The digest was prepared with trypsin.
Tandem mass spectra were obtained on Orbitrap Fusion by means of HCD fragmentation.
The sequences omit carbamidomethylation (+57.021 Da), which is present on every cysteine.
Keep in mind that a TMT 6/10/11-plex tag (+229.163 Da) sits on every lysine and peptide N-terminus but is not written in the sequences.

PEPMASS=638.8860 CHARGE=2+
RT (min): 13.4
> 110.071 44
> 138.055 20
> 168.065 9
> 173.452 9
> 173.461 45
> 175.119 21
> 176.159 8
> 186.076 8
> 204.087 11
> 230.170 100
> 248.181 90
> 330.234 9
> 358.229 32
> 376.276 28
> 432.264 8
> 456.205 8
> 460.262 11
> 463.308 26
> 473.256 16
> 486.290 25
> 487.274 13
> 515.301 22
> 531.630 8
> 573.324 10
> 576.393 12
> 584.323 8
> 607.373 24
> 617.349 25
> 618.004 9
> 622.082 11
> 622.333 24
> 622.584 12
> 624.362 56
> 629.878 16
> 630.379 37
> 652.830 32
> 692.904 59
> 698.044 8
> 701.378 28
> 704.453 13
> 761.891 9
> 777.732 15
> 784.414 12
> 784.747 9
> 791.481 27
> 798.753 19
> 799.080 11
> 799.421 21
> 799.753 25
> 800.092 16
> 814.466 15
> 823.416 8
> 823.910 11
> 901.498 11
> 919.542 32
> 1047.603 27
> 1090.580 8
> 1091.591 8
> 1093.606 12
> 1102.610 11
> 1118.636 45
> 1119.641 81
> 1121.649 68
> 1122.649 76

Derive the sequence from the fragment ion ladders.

The precursor is at m/z 638.8860, its charge is 2+, and its neutral mass is 1275.757 Da.

y ladder, starting at 19.018 for water plus a proton, read from the C-terminus:
y1 376.276: +357.258 = K(+229.16)
y2 463.308: +87.032 = S
y3 576.393: +113.085 = L/I
y4 704.453: +128.060 = Q
y5 791.481: +87.028 = S
y6 919.542: +128.061 = Q
From the final y ion to the whole peptide (MH+): 357.22 = Q with the terminal +229.16

b ladder, starting at 1.007 for a proton, read from the N-terminus:
b1 358.229: +357.222 = Q with the terminal +229.16
b2 486.290: +128.061 = Q
b3 573.324: +87.034 = S
b4 701.378: +128.054 = Q
b5 814.466: +113.088 = L/I
b6 901.498: +87.032 = S
Last b ion to whole peptide (MH+, less water): 357.26 = K(+229.16)

The peptide comes out as QQSQLSK, calculated mass 1275.755 Da. Telling L from I takes more than these masses.

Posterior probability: 0.99
Fragment matches:
| m/z | ion |
|---|---|
| 230.170 | cleaved tag |
| 330.234 | a1 |
| 358.229 | b1 |
| 376.276 | y1 |
| 463.308 | y2 |
| 486.290 | b2 |
| 573.324 | b3 |
| 576.393 | y3 |
| 629.878 | prec-H2O(2+) |
| 630.379 | prec-NH3(2+) |
| 701.378 | b4 |
| 704.453 | y4 |
| 791.481 | y5 |
| 814.466 | b5 |
| 901.498 | b6 |
| 919.542 | y6 |